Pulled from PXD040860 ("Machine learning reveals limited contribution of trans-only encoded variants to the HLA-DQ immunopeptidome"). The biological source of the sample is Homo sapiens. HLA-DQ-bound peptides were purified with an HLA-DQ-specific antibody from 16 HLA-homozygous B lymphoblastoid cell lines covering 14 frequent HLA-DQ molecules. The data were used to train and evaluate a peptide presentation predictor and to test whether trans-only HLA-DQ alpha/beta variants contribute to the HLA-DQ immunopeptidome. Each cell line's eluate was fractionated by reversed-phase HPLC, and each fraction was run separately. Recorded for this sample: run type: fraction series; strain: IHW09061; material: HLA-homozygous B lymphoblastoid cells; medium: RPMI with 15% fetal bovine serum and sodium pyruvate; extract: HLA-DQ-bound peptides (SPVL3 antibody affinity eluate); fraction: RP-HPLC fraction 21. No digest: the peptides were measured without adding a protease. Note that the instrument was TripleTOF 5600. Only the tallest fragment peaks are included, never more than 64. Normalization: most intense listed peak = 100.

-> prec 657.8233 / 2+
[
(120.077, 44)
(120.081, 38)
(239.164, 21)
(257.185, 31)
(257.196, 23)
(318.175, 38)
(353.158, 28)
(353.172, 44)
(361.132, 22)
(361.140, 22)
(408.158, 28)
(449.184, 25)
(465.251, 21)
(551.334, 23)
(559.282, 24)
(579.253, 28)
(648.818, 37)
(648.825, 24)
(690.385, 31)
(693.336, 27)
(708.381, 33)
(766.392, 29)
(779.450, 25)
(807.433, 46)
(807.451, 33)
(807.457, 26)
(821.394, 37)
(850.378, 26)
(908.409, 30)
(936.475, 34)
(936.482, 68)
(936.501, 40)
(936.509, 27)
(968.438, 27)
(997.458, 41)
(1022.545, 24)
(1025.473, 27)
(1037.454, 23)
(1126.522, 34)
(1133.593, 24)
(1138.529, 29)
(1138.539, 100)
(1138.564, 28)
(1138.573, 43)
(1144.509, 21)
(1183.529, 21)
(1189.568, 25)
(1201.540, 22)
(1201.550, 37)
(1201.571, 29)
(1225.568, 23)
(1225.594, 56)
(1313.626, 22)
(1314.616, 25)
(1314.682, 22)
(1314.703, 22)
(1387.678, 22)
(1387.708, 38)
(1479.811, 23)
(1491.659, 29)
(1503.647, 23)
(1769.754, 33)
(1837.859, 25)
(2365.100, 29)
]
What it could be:
- IGFFKDVESDSA, high, 99%
Modifications: none | Chemical formula: C59H87N13O21 | Theoretical neutral mass: 1313.6139 Da | Explained intensity: 32% | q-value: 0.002 | From protein: Protein disulfide-isomerase (P4HB, P07237) | Residues: 158-169 | Protein's organism: Homo sapiens
Peaks accounted for:
ion	m/z
imm. F	120.081
b_3	318.175
y_4-H2O	361.132
b_4	465.251
p-H2O^2	648.818
b_6	708.381
a_7	779.450
b_7	807.433
y_8	850.378
b_8	936.482
y_9	997.458
y_10-H2O	1126.522
b_10	1138.539
y_10	1144.509
y_11-H2O	1183.529
y_11	1201.540
b_11	1225.568
p	1314.616